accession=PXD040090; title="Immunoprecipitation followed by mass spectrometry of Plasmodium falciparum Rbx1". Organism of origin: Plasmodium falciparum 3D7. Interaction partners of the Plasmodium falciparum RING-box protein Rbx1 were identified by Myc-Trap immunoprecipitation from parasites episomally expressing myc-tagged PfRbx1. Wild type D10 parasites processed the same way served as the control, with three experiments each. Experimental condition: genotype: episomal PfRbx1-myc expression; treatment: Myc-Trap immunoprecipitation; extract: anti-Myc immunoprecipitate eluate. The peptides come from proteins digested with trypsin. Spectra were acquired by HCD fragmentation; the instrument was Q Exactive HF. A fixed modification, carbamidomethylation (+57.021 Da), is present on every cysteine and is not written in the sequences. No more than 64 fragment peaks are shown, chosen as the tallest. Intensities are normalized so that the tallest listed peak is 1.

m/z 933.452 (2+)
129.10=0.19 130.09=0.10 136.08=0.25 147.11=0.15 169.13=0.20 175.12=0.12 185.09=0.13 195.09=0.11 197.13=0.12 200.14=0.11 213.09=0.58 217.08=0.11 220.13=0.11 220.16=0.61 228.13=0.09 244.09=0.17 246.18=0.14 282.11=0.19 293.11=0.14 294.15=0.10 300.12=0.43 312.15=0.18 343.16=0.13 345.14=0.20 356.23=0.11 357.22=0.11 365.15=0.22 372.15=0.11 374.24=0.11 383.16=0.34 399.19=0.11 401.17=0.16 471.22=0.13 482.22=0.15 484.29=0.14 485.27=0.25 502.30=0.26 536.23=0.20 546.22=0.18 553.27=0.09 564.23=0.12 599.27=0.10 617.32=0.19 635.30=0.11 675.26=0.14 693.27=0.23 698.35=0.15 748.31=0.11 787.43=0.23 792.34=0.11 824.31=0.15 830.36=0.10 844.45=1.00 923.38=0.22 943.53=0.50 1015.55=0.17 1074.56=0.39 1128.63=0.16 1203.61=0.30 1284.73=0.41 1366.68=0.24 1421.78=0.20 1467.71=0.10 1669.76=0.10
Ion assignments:
844.45  y_8
213.09  internal PD
943.53  y_9
300.12  internal PDS
1074.56  y_10
1203.61  y_11
502.30  y_4
485.27  y_4-NH3
136.08  immonium Y
1366.68  y_12
787.43  y_7
693.27  internal PDSTYE
923.38  b_8
169.13  a_2
282.11  internal PDS-H2O
129.10  y_1-H2O
617.32  y_5
312.15  b_3
244.09  internal DQ
401.17  internal PDST
482.22  b_5-H2O
147.11  y_1
293.11  internal YE
484.29  y_4-H2O
246.18  y_2
471.22  internal DQQV
185.09  internal PD-CO
343.16  internal GGLD
564.23  internal PDSTY
197.13  b_2
356.23  y_3-H2O
399.19  b_4
792.34  b_7
372.15  internal DQQ
200.14  internal QV-CO
374.24  y_3
357.22  y_3-NH3
130.09  y_1-NH3
1669.76  y_15
1467.71  y_13
228.13  internal QV
Sequences that fit:
1. VPDSTYEMVGGLDQQVK (very strong)
Formula: C80H128N20O29S
Calculated mass: 1864.8877 Da
Matched intensity: 67%
Cleavages seen: 14 of 16
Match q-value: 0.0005
Protein match: 26S protease regulatory subunit 8, putative (PF3D7_1248900, Q8I4U5)
Neutral mass: 1864.889 Da